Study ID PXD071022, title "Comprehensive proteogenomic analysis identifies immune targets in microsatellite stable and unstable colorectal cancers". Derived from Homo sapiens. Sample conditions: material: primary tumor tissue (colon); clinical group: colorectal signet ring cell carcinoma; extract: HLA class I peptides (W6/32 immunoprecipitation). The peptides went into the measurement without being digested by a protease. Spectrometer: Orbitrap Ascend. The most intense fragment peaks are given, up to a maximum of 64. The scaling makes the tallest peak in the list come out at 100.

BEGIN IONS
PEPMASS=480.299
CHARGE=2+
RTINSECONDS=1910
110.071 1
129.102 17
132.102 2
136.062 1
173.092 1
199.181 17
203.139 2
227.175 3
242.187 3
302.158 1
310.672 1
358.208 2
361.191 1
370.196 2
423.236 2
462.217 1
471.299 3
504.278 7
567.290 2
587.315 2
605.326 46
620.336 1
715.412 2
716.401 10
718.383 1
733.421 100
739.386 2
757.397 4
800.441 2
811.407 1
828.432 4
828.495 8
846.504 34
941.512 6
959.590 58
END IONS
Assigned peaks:
m/z 132.102: y1 +L
m/z 504.278: y4 +SRE
m/z 605.326: y5 +T
m/z 733.421: y6 +K
m/z 846.504: y7 +L
m/z 227.175: b2 +IL
m/z 828.495: b7
m/z 587.315: y5-H2O
m/z 715.412: y6-H2O
m/z 358.208: y6-H2O 2+
m/z 199.181: a2
m/z 959.590: p
m/z 242.187: int(LK)
Match: ILKTSREL (more likely than not, 70%); IIKTERSL (less likely, 30%)
Neutral mass: 958.583 Da